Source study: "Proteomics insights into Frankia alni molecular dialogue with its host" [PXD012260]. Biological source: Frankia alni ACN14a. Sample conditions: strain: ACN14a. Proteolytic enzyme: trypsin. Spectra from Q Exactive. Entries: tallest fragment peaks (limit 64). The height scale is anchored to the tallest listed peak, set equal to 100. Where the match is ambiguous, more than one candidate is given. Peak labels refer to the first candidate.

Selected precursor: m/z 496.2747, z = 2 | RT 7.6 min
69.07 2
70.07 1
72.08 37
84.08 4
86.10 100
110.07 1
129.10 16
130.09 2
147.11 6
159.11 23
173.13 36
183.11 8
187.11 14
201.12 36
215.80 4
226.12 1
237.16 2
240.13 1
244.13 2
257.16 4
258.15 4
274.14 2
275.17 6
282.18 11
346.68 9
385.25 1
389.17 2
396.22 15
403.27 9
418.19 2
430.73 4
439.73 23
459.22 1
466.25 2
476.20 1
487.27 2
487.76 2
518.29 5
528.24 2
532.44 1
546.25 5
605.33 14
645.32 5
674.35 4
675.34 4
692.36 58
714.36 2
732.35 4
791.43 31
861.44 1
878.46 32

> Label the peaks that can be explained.
147.11 = y1 +K | 275.17 = y2 +Q | 403.27 = y3 +K | 518.29 = y4 +D | 605.33 = y5 +S | 692.36 = y6 +S | 346.68 = y6^2 | 791.43 = y7 +V | 396.22 = y7^2 | 878.46 = y8 +S | 439.73 = y8^2 | 201.12 = b2 +IS | 129.10 = y1-18 | 130.09 = y1-17 | 257.16 = y2-18 | 258.15 = y2-17 | 385.25 = y3-18 | 674.35 = y6-18 | 861.44 = y8-17 | 430.73 = y8-18^2 | 183.11 = b2-18 | 282.18 = b3-18 | 173.13 = a2 | 487.27 = p-18^2 | 487.76 = p-17^2 | 159.11 = internal-SV-28 | 187.11 = internal-SV | 244.13 = internal-DK | 274.14 = internal-SVS | 389.17 = internal-VSSD | 418.19 = internal-SSDK | 459.22 = internal-SDKQ | 72.08 = immonium V | 84.08 = immonium K-17 | 86.10 = immonium L/I

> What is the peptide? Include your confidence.
ISVSSDKQK [0.99]

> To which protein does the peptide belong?
Pyridoxamine 5'-phosphate oxidase N-terminal domain-containing protein (FRAAL4255, Q0RHX6), residues 45 to 53.

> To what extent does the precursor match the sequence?
m/z (calc) = 496.2746; error = +0.3 ppm.

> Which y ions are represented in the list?
y1, y2, y3, y4, y5, y6, y7 and y8.

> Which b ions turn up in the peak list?
b2.